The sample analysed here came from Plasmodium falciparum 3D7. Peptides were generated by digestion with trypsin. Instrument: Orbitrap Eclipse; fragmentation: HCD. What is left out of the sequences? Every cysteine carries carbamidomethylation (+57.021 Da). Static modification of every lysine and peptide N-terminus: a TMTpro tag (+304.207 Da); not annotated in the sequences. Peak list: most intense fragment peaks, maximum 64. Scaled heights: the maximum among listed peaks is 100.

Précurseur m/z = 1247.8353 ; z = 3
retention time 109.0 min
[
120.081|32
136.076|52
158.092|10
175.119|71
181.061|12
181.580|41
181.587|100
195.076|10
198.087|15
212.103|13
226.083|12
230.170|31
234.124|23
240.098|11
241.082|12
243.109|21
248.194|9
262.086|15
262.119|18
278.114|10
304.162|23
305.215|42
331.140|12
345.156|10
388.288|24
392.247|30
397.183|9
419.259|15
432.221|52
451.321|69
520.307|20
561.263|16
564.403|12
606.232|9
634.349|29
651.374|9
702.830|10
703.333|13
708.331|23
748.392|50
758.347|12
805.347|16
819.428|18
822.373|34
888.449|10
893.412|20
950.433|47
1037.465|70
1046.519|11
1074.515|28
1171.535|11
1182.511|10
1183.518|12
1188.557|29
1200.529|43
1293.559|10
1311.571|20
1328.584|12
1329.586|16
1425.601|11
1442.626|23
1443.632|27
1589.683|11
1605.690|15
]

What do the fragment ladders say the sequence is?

At charge 3+, a precursor m/z of 1247.8353 gives a neutral mass of 3740.484 Da.

Beginning at water plus a proton (19.018), read the y ions from the C-terminus:
y1 175.119: +156.101 = R
y2 304.162: +129.043 = E
y3 432.221: +128.059 = Q
y4 561.263: +129.042 = E
y5 708.331: +147.068 = F
y6 822.373: +114.042 = N
y7 893.412: +71.039 = A
y8 950.433: +57.021 = G
y9 1037.465: +87.032 = S
y10 1200.529: +163.064 = Y
y11 1328.584: +128.055 = Q
y12 1442.626: +114.042 = N
y13 1605.690: +163.064 = Y
Going from the last y ion to the whole peptide (MH+): 2135.80 = an unread stretch

b ladder, starting at 1.007 for a proton, read from the N-terminus:
b1 392.247: +391.240 = S with the terminal +304.21
b2 520.307: +128.060 = Q
b3 634.349: +114.042 = N
b4 748.392: +114.043 = N
b5 819.428: +71.036 = A

The complement of y 1605.690 lies 1317.38 from b 819.428: an unread stretch

What the steps support is SQNNA(1317.38 Da)YNQYSGANFEQER; they leave the rest open.

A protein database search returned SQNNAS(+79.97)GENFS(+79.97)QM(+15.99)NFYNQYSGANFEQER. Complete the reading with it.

Gap 1317.38 -> S(+79.97)GENFS(+79.97)QM(+15.99)NF (1317.377)
The whole peptide comes to 3740.484 Da, against 3740.484 measured.

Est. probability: 98%
Matched peaks:
y1 175.119
y9 1037.465
imm(Y) 136.076
y3 432.221
b4 748.392
y8 950.433
y10 1200.529
tag ion 305.215
y6 822.373
imm(F) 120.081
b1 392.247
b9-H3PO4 1188.557
b3 634.349
b8-H3PO4 1074.515
y12+i 1443.632
y12 1442.626
y5 708.331
internal-NF-CO 234.124
y2 304.162
internal-QN 243.109
b2 520.307
y7 893.412
y11-NH3 1311.571
internal-NF 262.119
b5 819.428
y6-NH3 805.347
y4 561.263
y11+i 1329.586
internal-M(+15.99)N 262.086
y13 1605.690
y11 1328.584
y10-H2O+i 1183.518
y12-NH3 1425.601
internal-YN 278.114
y10-H2O 1182.511
y1-NH3 158.092
b6-H3PO4 888.449